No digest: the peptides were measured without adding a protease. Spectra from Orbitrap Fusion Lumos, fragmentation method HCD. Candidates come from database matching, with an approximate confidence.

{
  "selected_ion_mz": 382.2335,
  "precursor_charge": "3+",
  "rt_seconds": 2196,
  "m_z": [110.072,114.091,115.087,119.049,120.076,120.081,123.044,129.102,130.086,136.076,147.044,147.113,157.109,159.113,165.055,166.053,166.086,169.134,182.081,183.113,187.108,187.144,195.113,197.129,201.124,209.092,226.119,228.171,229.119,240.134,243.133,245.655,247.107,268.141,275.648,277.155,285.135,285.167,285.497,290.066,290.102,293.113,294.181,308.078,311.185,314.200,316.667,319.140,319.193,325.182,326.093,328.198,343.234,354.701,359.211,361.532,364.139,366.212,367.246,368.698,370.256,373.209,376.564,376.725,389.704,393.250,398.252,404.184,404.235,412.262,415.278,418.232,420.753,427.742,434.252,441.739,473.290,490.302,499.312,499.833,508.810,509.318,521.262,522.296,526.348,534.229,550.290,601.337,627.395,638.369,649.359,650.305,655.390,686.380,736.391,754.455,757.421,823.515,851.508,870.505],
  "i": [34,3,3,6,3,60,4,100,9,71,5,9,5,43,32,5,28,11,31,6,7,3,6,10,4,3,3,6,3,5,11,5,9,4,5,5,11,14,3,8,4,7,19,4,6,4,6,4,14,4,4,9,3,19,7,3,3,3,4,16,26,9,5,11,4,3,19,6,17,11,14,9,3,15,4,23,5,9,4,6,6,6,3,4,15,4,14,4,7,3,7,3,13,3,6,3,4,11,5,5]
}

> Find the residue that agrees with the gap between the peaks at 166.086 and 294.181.
With a residue mass of 128.095, lysine (K) matches the gap of 128.095.

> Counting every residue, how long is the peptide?
It contains 9 residues.

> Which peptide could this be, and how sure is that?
{"RQIKEPVKF": 0.99}

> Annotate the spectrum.
ion	m/z
imm. F	120.081
y1	166.086
y3^2+	197.129
y4^2+	245.655
b2-NH3	268.141
y2-NH3	277.155
b2	285.167
y2	294.181
b5-H2O^2+	319.193
b5^2+	328.198
a3	370.256
b6^2+	376.725
y3	393.250
b3	398.252
y4	490.302
b4-NH3	509.318
b4	526.348
y5-H2O	601.337
a5	627.395
b5-NH3	638.369
b5	655.390
a7	823.515
b7	851.508

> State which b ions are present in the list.
b2, b3, b4, b5, b6 and b7.